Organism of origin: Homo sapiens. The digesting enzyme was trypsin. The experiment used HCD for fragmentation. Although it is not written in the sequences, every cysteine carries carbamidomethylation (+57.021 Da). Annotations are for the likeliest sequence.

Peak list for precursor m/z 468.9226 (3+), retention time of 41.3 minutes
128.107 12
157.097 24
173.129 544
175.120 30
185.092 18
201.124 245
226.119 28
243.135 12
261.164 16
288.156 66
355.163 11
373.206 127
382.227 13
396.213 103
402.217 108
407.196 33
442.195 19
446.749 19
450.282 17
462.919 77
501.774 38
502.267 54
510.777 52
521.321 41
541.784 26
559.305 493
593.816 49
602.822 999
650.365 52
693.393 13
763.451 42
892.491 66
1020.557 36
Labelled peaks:
175.120: y1+ +R
450.282: y3+ +FK
521.321: y4+ +A
261.164: y4++
650.365: y5+ +Q(+0.98)
763.451: y6+ +L
382.227: y6++
892.491: y7+ +E
446.749: y7++
1020.557: y8+ +Q
510.777: y8++
559.305: y9++ +P
373.206: y9+++
602.822: y10++ +S
402.217: y10+++
201.124: b2+ +SL
288.156: b3+ +S
501.774: y8-H2O++
502.267: y8-NH3++
593.816: y10-H2O++
173.129: a2+
462.919: precursor-H2O+++
157.097: int. SP-CO
185.092: int. SP
226.119: int. PQ
243.135: int. EL
355.163: int. PQE
442.195: int. SPQE
Potential peptides: {"SLSPQELQ(+0.98)AFKR": 0.99}
Mods: deamidation on Q8 | Calculated mass: 1403.7409 Da | Share of listed intensity explained: 95% | Bonds covered: 9 of 11 | Precursor neutral mass: 1403.746 Da | Residues whose order the peaks leave open: S1-L2, F10-K11